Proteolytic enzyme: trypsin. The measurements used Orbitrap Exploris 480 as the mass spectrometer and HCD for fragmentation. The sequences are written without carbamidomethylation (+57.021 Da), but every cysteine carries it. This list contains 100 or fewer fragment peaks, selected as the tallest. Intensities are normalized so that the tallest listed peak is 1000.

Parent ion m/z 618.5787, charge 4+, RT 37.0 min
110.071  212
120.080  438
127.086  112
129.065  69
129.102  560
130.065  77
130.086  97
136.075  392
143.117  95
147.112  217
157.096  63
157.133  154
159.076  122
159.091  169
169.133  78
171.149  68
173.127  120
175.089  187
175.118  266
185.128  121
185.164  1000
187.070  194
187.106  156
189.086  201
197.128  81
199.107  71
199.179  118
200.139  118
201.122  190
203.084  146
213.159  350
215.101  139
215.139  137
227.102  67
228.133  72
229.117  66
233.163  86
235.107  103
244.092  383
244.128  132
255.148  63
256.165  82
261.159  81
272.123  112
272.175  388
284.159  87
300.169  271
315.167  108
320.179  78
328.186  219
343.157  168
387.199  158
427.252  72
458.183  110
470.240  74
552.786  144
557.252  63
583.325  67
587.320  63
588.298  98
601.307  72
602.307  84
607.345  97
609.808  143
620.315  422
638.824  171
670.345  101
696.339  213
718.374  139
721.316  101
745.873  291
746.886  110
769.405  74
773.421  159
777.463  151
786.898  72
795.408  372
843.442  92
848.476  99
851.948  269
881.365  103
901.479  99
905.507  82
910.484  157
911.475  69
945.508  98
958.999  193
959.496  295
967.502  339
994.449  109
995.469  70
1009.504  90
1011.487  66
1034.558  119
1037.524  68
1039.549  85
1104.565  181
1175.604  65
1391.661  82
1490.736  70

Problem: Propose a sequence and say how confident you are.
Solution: LVDAGVDVIVVDTAHGHSQGVLNR 99%

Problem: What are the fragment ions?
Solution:
185.16	a2
244.09	internal-DAG
795.41	y15++
213.16	b2
967.50	y9
959.50	y18++ 13C
745.87	y14++
851.95	y16++
175.12	y1
328.19	b3
696.34	y13++
110.07	H immonium
959.00	y18++
1104.57	y10
638.82	y12++
343.16	internal-VDAG
773.42	y7
910.48	y8
552.79	y10++
272.12	internal-GVD
670.35	b7
901.48	y17++
588.30	y11++
843.44	y16-NH3++
1391.66	y13
769.41	b8
427.25	internal-VDVI
228.13	internal-AGV
786.90	y15-NH3++
1490.74	y14
1175.60	y11

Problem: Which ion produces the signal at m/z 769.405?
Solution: You are looking at b8 at m/z 769.405, which corresponds to the first 8 residues (LVDAGVDV), charge 1+.

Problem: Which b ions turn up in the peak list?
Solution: b2, b3, b7 and b8.

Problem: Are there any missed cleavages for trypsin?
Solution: No, none.